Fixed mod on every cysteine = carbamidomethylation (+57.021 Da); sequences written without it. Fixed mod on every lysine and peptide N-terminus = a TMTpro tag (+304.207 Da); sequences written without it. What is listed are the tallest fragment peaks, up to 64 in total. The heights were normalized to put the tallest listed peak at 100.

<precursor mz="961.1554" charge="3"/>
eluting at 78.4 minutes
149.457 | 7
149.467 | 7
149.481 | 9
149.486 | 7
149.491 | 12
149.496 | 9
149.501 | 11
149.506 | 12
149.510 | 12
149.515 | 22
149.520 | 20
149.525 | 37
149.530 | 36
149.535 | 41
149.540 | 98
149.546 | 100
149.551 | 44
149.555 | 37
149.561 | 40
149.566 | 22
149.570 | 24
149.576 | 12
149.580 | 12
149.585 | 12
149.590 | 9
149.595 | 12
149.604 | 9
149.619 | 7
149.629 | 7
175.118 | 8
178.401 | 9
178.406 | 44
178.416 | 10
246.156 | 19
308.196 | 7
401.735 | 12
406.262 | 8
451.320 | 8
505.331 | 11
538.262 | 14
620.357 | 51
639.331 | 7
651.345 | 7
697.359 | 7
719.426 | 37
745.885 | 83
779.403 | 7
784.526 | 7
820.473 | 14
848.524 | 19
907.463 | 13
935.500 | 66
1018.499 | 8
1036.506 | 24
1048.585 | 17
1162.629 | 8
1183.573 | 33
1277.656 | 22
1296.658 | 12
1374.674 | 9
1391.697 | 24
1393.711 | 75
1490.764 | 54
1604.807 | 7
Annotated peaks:
175.12: y1
246.16: y2
538.26: y4
651.35: y5
779.40: y6
907.46: y7
1036.51: y8
1183.57: y9
1296.66: y10
1393.71: y11
697.36: y11++
1490.76: y12
745.89: y12++
1604.81: y13
406.26: b1
505.33: b2
620.36: b3
719.43: b4
820.47: b5
935.50: b6
1048.59: b7
1162.63: b8
1277.66: b9
1391.70: b10
1018.50: y8-H2O
1374.67: b10-NH3
308.20: internal-PPL
Candidate peptides:
1) TVDVTDLNDNPPLFEQQIYEAR [0.99]
Mods: only the fixed ones; Calculated monoisotopic mass: 2880.4466 Da; Error: -0.8 ppm; Intensity explained: 45%; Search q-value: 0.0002; From protein: Protocadherin Fat 1 (FAT1, Q14517); Position in protein: 2377-2398; Protein's organism: Homo sapiens; Cleavage: one end was not made by the enzyme; Stretches of unproven order: Y19-E20

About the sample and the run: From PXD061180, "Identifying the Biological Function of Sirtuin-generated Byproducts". The sample comes from Homo sapiens. Experimental condition: strain: HCT116; material: cell lysate; extract: soluble fraction after 48-58 °C heat gradient; multiplexed treatments: water control, O-acetyl-ADP-ribose, ADP-ribose, nicotinamide, NAD, AMP (1 mM each). Protein digestion was performed with trypsin. Instrument: Orbitrap Fusion Lumos; fragmentation: HCD.